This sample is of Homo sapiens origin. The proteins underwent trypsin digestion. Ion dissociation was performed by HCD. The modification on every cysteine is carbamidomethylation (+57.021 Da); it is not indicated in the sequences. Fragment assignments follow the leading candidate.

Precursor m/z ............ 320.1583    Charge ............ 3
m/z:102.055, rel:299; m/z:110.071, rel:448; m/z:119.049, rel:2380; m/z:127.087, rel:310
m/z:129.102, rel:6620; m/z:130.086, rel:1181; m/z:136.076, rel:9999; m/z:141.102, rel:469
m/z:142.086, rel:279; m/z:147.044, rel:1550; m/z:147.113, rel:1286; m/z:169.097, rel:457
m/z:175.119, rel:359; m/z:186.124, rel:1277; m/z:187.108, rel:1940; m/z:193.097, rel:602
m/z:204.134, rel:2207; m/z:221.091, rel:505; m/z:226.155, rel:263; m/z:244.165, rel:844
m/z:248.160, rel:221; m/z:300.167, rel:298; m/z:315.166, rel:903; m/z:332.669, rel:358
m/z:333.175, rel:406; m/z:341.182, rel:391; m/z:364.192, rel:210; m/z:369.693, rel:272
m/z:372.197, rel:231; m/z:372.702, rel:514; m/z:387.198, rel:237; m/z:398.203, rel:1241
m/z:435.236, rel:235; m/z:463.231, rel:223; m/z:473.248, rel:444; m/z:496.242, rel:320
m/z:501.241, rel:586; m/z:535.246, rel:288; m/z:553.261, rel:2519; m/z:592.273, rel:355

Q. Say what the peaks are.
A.
147.113 → y1 +K
204.134 → y2 +G
333.175 → y3 +E
496.242 → y4 +Y
553.261 → y5 +G
341.182 → y6(2+) +K
369.693 → y7(2+) +G
398.203 → y8(2+) +G
221.091 → b2 +YG
463.231 → b5 +GKG
129.102 → y1-H2O
130.086 → y1-NH3
186.124 → y2-H2O
187.108 → y2-NH3
315.166 → y3-H2O
535.246 → y5-H2O
332.669 → y6-NH3(2+)
193.097 → a2
435.236 → a5
300.167 → internal-GGKG
102.055 → imm E
136.076 → imm Y

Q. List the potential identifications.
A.
- YGGKGYEGK | 0.99

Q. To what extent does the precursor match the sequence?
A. That is an error of -2.6 ppm, since the calculated m/z is 320.1591.

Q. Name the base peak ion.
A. Ion imm Y is the peak at m/z 136.076: the immonium ion of tyrosine.

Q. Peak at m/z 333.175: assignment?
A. The ion y3 gives the peak at m/z 333.175; it corresponds to the last 3 residues (EGK), charge 1+.

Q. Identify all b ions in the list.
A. b2 and b5.